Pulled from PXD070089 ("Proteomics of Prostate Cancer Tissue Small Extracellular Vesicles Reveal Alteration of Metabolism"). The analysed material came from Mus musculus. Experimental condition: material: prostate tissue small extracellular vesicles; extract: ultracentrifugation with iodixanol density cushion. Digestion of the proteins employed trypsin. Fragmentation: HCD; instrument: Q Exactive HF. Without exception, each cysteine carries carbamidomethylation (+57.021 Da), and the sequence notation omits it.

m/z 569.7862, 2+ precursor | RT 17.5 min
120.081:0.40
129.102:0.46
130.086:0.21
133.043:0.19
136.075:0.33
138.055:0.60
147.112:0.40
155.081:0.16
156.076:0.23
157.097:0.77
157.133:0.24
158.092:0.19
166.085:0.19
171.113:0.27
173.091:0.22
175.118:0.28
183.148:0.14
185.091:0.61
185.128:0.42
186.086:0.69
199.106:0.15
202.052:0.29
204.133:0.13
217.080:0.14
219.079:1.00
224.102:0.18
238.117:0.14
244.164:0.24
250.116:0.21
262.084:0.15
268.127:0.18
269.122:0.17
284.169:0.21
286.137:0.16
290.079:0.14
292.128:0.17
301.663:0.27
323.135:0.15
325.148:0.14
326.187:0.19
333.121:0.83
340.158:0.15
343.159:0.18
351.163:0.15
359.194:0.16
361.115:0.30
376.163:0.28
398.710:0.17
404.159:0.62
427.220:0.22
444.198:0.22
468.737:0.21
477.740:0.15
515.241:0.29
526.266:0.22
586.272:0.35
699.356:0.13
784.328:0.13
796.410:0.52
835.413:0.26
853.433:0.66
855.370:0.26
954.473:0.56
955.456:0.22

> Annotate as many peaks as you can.
129.102 y1-18, 130.086 y1-17, 133.043 immonium C(cam), 147.112 y1, 157.097 a2, 185.091 b2, 268.127 b3-18, 284.169 y2, 286.137 b3, 325.148 b4-18, 343.159 b4, 398.710 y7^2, 427.220 y8^2, 444.198 y3, 468.737 y9-18^2, 477.740 y9^2, 515.241 y4, 526.266 y10^2, 586.272 y5, 699.356 y6, 796.410 y7, 853.433 y8, 954.473 y9

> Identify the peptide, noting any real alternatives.
- SPTGPLAACHK	very high

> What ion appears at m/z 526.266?
Peak m/z 526.266 -> y10^2: the last 10 residues (PTGPLAACHK), charge 2+.

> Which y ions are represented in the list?
y1, y2, y3, y4, y5, y6, y7, y8, y9 and y10.